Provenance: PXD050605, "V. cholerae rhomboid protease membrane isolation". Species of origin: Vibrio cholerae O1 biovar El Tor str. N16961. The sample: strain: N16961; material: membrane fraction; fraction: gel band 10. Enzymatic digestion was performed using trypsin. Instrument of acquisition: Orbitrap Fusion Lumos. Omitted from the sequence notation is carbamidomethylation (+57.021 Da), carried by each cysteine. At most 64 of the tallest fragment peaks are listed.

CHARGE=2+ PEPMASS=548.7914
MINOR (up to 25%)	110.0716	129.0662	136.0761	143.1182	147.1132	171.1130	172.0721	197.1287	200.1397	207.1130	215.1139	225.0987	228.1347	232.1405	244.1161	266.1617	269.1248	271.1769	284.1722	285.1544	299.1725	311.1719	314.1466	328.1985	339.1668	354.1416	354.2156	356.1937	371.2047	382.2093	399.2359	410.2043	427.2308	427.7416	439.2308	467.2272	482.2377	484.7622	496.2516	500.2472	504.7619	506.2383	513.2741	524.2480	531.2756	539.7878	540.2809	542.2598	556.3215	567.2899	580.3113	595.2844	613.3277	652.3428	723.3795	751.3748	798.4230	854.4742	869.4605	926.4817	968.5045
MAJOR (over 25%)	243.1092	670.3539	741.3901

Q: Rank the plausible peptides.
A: AGNLAGLESHK
P(correct): 99%

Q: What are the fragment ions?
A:
110.0716 H immonium
129.0662 b_2
143.1182 internal-GL-CO
147.1132 y_1
171.1130 internal-GL
172.0721 internal-GN
200.1397 internal-NL-CO
215.1139 a_3
225.0987 b_3-H2O
228.1347 internal-NL
243.1092 b_3
266.1617 y_2-H2O
284.1722 y_2
285.1544 internal-GNL
299.1725 internal-NLA
328.1985 a_4
339.1668 b_4-NH3
354.1416 internal-ESH
356.1937 b_4
371.2047 y_3
399.2359 a_5
410.2043 b_5-NH3
427.2308 b_5
427.7416 y_8²⁺
467.2272 b_6-NH3
482.2377 y_4-H2O
484.7622 y_9²⁺
500.2472 y_4
504.7619 y_10-NH3²⁺
513.2741 y_10²⁺
539.7878 precursor-H2O²⁺
540.2809 precursor-NH3²⁺
580.3113 b_7-NH3
613.3277 y_5
652.3428 y_6-H2O
670.3539 y_6
723.3795 y_7-H2O
741.3901 y_7
854.4742 y_8

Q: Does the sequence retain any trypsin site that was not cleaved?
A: None present.

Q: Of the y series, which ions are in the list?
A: y1, y2, y3, y4, y5, y6, y7, y8, y9 and y10.

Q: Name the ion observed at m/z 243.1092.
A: m/z 243.1092 is assigned as b_3, that is, the first 3 residues (AGN), charge 1+.